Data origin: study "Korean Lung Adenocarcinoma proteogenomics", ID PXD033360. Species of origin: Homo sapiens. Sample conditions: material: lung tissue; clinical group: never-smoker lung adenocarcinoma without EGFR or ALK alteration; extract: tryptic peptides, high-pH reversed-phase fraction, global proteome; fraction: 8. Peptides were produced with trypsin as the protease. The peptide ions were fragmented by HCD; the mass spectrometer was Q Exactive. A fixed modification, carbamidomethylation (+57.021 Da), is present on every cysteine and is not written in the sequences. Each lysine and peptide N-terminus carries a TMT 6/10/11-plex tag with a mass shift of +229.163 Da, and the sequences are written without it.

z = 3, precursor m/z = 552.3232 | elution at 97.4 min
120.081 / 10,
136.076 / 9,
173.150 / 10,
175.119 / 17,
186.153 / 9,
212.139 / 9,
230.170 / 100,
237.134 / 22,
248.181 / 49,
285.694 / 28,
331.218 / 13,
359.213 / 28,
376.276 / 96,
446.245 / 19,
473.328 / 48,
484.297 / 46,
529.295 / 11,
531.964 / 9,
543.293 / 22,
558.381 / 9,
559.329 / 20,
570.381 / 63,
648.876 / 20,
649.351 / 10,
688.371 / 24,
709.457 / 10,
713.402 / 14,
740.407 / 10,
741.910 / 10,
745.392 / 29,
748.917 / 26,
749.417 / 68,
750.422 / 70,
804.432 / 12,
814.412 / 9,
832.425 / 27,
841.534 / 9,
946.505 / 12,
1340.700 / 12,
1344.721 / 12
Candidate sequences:
1. ESLEGSPRPPK - secure
Modified residues: only the fixed ones
Chemical formula: C67[13C]8H125N17[15N]2O22
Intensity explained: 59%
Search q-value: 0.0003
Protein: Adipocyte enhancer-binding protein 1 (AEBP1, Q8IUX7)
Location: 108-118
Fragment assignments: 230.170 cleaved tag; 285.694 y_3 2+; 331.218 a_1; 359.213 b_1; 376.276 y_1; 446.245 b_2; 473.328 y_2; 484.297 y_7 2+; 543.293 b_8 2+; 559.329 b_3; 570.381 y_3; 648.876 y_10 2+; 688.371 b_4; 709.457 y_4-NH3; 745.392 b_5; 804.432 a_6; 814.412 b_6-H2O; 832.425 b_6